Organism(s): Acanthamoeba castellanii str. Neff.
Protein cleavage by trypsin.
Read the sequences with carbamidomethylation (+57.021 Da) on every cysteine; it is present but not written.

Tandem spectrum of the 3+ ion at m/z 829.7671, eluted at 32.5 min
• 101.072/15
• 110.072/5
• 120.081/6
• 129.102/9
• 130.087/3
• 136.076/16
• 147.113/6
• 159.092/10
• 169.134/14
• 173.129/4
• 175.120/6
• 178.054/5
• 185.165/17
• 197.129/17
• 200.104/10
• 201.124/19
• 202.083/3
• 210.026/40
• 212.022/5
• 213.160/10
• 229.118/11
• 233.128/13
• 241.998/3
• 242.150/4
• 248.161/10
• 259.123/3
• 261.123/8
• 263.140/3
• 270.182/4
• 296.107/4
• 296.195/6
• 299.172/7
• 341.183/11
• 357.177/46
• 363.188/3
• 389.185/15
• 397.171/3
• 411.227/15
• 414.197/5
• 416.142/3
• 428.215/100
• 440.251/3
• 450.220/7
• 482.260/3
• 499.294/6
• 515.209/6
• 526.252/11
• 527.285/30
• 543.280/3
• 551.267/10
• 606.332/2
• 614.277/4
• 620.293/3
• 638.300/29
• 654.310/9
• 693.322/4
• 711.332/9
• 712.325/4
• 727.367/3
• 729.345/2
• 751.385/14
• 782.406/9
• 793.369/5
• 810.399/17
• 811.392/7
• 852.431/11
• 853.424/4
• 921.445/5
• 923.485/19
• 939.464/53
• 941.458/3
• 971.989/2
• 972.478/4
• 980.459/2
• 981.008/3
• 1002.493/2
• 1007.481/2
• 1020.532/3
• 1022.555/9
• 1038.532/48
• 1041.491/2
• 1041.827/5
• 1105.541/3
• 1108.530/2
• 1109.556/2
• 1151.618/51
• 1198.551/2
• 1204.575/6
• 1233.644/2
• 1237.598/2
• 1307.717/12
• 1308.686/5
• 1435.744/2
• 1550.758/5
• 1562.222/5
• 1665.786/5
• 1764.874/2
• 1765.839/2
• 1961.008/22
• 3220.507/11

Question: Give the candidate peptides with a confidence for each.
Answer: DIQAVPVVDDQGVIVSTLSTSDTK - very high, 99%

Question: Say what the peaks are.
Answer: 428.215 [b4], 939.464 [y9], 1151.618 [y11], 1038.532 [y10], 357.177 [b3], 527.285 [b5], 638.300 [y6], 1961.008 [y19], 923.485 [y18-H2O²⁺], 201.124 [a2], 185.165 [internal-VI-CO], 197.129 [internal-VP], 101.072 [Imm-Q], 411.227 [internal-PVVD], 751.385 [y7], 169.134 [internal-VP-CO], 1307.717 [y13], 852.431 [y8], 229.118 [b2], 526.252 [internal-PVVDD], 248.161 [y2], 200.104 [internal-QA], 551.267 [y5], 213.160 [internal-VI], 129.102 [y1-H2O], 654.310 [internal-PVVDDQ], 299.172 [internal-QAV], 450.220 [y4], 296.195 [internal-VPV], 147.113 [y1], 921.445 [y9-H2O], 242.150 [internal-IQ], 270.182 [internal-GVI], 620.293 [y6-H2O], 363.188 [y3], 981.008 [y19²⁺], 416.142 [internal-DDQG], 130.087 [y1-NH3], 1764.874 [y17], 1237.598 [b12]

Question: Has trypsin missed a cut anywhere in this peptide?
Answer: None were missed.

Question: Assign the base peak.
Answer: m/z 428.215 represents b4, namely the first 4 residues (DIQA), charge 1+.